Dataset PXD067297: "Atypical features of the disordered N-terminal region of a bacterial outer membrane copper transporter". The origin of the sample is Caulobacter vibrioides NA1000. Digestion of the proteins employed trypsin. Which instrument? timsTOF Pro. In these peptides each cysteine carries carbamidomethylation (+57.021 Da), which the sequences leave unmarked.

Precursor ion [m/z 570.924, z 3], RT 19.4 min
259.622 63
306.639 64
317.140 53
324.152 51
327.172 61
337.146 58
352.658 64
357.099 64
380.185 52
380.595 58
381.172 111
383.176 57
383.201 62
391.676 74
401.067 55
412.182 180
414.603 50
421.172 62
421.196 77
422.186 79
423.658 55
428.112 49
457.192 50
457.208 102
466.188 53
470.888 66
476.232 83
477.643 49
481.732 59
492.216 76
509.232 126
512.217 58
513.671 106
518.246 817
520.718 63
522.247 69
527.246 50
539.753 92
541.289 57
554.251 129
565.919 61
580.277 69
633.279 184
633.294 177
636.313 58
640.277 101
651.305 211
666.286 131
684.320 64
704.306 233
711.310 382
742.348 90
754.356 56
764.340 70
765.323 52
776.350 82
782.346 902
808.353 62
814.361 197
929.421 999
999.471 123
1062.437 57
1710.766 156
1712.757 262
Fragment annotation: 929.421 is y(9), 782.346 is b(8), 518.246 is y(5), 711.310 is b(7), 704.306 is y(7), 814.361 is y(8)-H2O, 633.279 is y(6), 412.182 is internal-GPEQ, 1710.766 is parent, 509.232 is internal-PGPEQ, 640.277 is b(6), 421.196 is y(4), 492.216 is y(10)-NH3 2+, 764.340 is b(8)-H2O, 352.658 is y(7) 2+, 259.622 is y(5) 2+, 512.217 is b(5), 383.176 is b(4), 754.356 is a(8), 317.140 is y(6) 2+, 765.323 is b(8)-NH3, 527.246 is y(11)-H2O 2+
Candidates, best first:
1) MPGPEQAAPQADPHAGH (95%)
Mods: none; Calculated monoisotopic mass: 1709.7580 Da; Matched intensity: 59%; Bond coverage: 9 of 16; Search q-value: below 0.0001; From protein: Copper resistance protein B (CCNA_01016, A0A0H3C699); Taxon: Caulobacter vibrioides